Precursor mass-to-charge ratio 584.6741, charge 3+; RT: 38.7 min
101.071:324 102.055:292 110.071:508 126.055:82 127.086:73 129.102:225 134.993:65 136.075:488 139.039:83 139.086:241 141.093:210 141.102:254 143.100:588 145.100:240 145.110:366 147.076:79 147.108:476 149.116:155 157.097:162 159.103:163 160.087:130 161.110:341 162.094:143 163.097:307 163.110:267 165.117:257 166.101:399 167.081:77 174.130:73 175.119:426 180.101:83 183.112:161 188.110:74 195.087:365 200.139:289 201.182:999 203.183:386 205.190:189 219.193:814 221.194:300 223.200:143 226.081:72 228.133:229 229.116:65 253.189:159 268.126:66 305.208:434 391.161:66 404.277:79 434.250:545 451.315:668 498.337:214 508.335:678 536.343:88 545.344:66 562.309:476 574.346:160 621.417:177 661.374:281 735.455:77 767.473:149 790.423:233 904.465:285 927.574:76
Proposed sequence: (+304.21)-EQVENLNIGK(+304.21) - almost certain
PTMs: an iTRAQ 8-plex tag on the N-terminus and an iTRAQ 8-plex tag on K10; Molecular formula: C62[13C]14H130N20[15N]2O24; Explained intensity: 27%; Source protein: Thioredoxin domain-containing protein 5 homolog (prtp, Q9VYV3); Protein positions: 158-167; Protein's organism: Drosophila melanogaster; Order not fixed by the main ion series: none
Peak assignments:
101.071 Imm-Q
102.055 Imm-E
305.208 cleaved tag
434.250 b1+
451.315 y1+
508.335 y2+
562.309 b2+
621.417 y3+
661.374 b3+
735.455 y4+
790.423 b4+
904.465 b5+

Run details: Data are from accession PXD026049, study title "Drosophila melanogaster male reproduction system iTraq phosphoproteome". The biological material was derived from Drosophila melanogaster. The study asks how Wolbachia (wMel) infection changes the phosphoproteome of the male reproductive system of Drosophila melanogaster, in relation to spermatogenesis. Male reproductive systems from Wolbachia-infected flies and uninfected (Wolbachia-free) flies were compared in three biological replicates each using iTRAQ labelling and phosphopeptide enrichment. Recorded for this sample: material: male reproductive system (testis, accessory gland, ejaculatory duct, ejaculatory bulb); extract: TiO2 phosphopeptide enrichment; mixed conditions: Wolbachia wMel-infected and uninfected males, 3 replicates each. The enzyme used for digestion was trypsin. MS/MS on Q Exactive HF, fragmentation by HCD.